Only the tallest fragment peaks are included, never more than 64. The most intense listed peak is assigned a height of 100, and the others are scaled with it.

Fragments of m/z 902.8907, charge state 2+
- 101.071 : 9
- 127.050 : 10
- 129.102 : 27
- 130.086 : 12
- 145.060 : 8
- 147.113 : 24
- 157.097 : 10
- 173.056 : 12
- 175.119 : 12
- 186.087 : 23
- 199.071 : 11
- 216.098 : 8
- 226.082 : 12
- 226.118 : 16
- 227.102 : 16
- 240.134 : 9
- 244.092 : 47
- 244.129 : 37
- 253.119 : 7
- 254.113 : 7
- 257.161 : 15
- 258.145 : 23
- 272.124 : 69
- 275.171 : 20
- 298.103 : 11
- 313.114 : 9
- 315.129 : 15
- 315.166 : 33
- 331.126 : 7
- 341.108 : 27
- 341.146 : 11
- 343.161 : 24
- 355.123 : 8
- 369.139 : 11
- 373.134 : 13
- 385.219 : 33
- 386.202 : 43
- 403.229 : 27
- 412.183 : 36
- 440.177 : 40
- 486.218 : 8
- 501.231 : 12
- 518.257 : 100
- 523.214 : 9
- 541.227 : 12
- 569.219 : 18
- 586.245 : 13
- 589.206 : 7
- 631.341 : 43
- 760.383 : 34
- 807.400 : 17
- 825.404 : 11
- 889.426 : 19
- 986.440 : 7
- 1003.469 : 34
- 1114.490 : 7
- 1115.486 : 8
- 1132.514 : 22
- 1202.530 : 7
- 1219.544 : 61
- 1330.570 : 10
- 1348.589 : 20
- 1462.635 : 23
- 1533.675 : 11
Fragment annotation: 101.07 is Imm-Q, 129.10 is y1-H2O, 130.09 is y1-NH3, 145.06 is a2, 147.11 is y1, 157.10 is int. GV, 173.06 is b2, 186.09 is int. AN, 216.10 is int. NE-CO, 226.08 is int. NE-H2O, 244.09 is int. NE, 244.13 is a3, 254.11 is b3-H2O, 257.16 is y2-H2O, 258.15 is y2-NH3, 272.12 is b3, 275.17 is y2, 313.11 is int. NES-H2O, 315.13 is int. ANE, 315.17 is a4, 331.13 is int. NES, 343.16 is b4, 355.12 is int. ENE-H2O, 373.13 is int. ENE, 385.22 is y3-H2O, 386.20 is y3-NH3, 403.23 is y3, 440.18 is b5-NH3, 486.22 is int. NEEI, 501.23 is y4-NH3, 518.26 is y4, 569.22 is b6-NH3, 586.25 is b6, 631.34 is y5, 760.38 is y6, 889.43 is y7, 986.44 is y8-NH3, 1003.47 is y8, 1114.49 is y9-H2O, 1115.49 is y9-NH3, 1132.51 is y9, 1219.54 is y10, 1330.57 is y11-H2O, 1348.59 is y11, 1462.64 is y12, 1533.68 is y13
Proposed peptide: N(deam)GVANESENEEIDQQK, probability 0.98
Mods: deamidation on N1 | Formula: C71H113N21O34 | Intensity explained: 82% | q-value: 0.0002 | Observed mass: 1803.767 Da

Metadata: Taxon: Drosophila melanogaster. Proteins were proteolysed with trypsin. The mass spectrometer used was Q Exactive, with HCD as the fragmentation method.